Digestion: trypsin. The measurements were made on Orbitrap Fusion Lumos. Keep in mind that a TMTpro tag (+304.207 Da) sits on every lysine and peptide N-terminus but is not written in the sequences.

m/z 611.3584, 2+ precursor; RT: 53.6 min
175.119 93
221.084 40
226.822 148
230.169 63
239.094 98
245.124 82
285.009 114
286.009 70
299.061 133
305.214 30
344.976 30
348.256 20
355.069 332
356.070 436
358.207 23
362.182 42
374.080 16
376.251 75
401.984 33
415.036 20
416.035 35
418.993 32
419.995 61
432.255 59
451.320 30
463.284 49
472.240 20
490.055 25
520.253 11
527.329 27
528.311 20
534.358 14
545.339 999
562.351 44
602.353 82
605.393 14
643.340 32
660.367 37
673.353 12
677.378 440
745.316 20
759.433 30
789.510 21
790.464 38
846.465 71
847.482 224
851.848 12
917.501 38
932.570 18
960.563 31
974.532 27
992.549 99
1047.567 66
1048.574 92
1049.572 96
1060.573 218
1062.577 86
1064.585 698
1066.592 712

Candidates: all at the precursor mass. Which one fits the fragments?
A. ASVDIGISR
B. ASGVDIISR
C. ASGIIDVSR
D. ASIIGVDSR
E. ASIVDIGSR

The answer is A, ASVDIGISR. Matched b and y ions by option: 13 for A, 7 for B, 6 for C, 6 for D and 8 for E.

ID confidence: confident
Fragment assignments: 175.119 -> y1+; 245.124 -> y2-NH3+; 305.214 -> tag ion; 348.256 -> a1+; 358.207 -> y3-NH3+; 376.251 -> b1+; 432.255 -> y4+; 463.284 -> b2+; 527.329 -> y5-H2O+; 528.311 -> y5-NH3+; 534.358 -> a3+; 545.339 -> y5+; 562.351 -> b3+; 602.353 -> precursor-H2O++; 643.340 -> y6-NH3+; 660.367 -> y6+; 677.378 -> b4+; 759.433 -> y7+; 790.464 -> b5+; 846.465 -> y8+; 847.482 -> b6+; 932.570 -> a7+; 960.563 -> b7+